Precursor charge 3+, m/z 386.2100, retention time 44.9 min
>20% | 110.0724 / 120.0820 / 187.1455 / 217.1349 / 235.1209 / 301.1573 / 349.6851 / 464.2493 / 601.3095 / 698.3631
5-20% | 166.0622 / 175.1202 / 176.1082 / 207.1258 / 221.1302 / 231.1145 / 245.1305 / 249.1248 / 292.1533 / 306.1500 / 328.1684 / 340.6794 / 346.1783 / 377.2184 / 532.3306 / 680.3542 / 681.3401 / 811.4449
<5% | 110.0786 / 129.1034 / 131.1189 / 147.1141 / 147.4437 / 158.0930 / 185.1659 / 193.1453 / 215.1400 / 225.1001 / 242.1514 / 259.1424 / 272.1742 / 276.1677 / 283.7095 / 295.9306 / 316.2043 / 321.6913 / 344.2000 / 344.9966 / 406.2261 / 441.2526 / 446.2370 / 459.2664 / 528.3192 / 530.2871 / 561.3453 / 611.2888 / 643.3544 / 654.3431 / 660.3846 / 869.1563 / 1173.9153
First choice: PFTIPHSTTR
Probability: 99%
Modifications: none
Chemical formula: C52H81N15O15
Theoretical neutral mass: 1155.6037 Da
Intensity explained: 86%
Backbone bonds with an ion: 9 of 9
Measured neutral mass: 1155.608 Da
Order taken from the database: none
Annotated peaks: {"H immonium": 110.0724, "F immonium": 120.0820, "y1-NH3": 158.0930, "y1": 175.1202, "internal-TI-CO": 187.1455, "internal-PH-CO": 207.1258, "internal-TI": 215.1400, "a2": 217.1349, "internal-FT-CO": 221.1302, "internal-HS": 225.1001, "internal-FT-H2O": 231.1145, "internal-PH": 235.1209, "b2": 245.1305, "internal-FT": 249.1248, "y2-NH3": 259.1424, "y2": 276.1677, "y5-H2O++": 292.1533, "y5++": 301.1573, "b3-H2O": 328.1684, "y6-H2O++": 340.6794, "b3": 346.1783, "y6++": 349.6851, "y3": 377.2184, "y7++": 406.2261, "b4-H2O": 441.2526, "y4-H2O": 446.2370, "b4": 459.2664, "y4": 464.2493, "y9++": 530.2871, "y5": 601.3095, "y6-H2O": 680.3542, "y6-NH3": 681.3401, "y6": 698.3631, "y7": 811.4449}

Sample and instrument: Organism of origin: Homo sapiens. Fragmentation was carried out by HCD.